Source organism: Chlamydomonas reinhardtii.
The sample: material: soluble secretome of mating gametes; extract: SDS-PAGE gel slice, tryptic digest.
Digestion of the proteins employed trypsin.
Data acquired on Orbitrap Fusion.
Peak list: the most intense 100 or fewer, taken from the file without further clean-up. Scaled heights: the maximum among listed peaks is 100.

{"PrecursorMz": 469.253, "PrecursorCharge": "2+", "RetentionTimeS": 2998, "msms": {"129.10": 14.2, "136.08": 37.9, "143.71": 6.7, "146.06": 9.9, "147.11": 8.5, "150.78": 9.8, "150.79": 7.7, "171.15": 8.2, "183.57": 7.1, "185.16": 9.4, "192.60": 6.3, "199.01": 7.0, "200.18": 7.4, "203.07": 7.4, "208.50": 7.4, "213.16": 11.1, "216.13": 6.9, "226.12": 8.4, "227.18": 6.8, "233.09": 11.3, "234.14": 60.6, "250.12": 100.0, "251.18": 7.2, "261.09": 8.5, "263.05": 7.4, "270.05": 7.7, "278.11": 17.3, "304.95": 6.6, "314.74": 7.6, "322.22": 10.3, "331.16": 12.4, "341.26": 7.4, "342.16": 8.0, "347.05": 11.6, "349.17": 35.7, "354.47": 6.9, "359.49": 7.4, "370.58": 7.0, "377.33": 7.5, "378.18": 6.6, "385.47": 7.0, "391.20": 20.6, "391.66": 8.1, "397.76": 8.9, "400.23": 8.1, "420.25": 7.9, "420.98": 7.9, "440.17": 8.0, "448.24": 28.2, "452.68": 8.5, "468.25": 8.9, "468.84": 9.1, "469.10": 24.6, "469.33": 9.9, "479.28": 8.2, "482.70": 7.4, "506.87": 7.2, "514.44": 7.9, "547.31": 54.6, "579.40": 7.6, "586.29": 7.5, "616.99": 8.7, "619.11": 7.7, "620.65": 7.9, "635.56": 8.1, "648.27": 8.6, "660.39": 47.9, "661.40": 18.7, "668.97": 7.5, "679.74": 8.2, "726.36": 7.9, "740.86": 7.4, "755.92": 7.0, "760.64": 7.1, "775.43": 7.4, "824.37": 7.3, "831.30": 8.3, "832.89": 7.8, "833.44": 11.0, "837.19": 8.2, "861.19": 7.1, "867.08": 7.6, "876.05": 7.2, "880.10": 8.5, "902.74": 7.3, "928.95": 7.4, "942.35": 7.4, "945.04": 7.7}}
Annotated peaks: 147.11 y1, 234.14 y2, 349.17 y3, 448.24 y4, 547.31 y5, 660.39 y6, 278.11 b2, 391.20 b3, 129.10 y1-18, 216.13 y2-18, 331.16 y3-18, 261.09 b2-17, 250.12 a2, 185.16 internal LV-28, 203.07 internal DS, 213.16 internal LV, 136.08 Y immonium, 661.40 y6+i
Leading candidate: NYLVVDSK
Reliability: 0.99
Mods: none | Chemical formula: C42H68N10O14 | Monoisotopic mass: 936.4916 Da | Intensity explained: 47% | Bonds covered: 6 of 7 | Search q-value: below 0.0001 | Species: Chlamydomonas reinhardtii | Order not shown by the fragments: N1-Y2